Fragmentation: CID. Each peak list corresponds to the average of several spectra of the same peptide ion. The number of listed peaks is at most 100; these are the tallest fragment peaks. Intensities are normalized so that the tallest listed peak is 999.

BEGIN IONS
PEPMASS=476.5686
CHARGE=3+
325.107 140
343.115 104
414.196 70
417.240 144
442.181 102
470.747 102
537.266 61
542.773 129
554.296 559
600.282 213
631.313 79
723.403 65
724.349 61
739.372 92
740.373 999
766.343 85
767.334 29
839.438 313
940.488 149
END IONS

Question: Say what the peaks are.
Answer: 740.373 [y5], 554.296 [y4], 839.438 [y6], 600.282 [y10(2+)], 940.488 [y7], 417.240 [y3], 542.773 [y9(2+)], 470.747 [y7(2+)], 537.266 [y4-NH3]

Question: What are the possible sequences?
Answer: EVDGSTVWHIER
Probability: 0.99

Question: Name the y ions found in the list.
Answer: y3, y4, y5, y6, y7, y9 and y10.